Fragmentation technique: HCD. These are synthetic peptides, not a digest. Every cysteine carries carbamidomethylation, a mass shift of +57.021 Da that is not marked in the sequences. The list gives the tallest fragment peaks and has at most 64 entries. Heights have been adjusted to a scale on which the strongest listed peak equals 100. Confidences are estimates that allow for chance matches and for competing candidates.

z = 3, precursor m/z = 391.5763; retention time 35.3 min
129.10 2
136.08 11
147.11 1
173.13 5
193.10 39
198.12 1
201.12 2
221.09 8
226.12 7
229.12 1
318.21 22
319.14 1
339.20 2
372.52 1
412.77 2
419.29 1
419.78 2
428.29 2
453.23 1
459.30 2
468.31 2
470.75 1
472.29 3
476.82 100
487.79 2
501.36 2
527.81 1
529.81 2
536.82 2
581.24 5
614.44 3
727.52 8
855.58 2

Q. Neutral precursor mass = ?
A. Applying (m/z − 1.00728) × 3 yields 1171.707 Da.

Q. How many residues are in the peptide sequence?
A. Length: 10 residues.

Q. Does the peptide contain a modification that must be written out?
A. No modification to report.

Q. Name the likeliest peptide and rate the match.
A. {"GYPQLLVRVK": "99%"}

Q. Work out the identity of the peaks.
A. 147.11 y1 | 614.44 y5 | 727.52 y6 | 855.58 y7 | 428.29 y7++ | 476.82 y8++ | 318.21 y8+++ | 221.09 b2 | 129.10 y1-H2O | 419.78 y7-NH3++ | 468.31 y8-NH3++ | 193.10 a2 | 198.12 internal PQ-CO | 226.12 internal PQ | 339.20 internal PQL | 136.08 imm. Y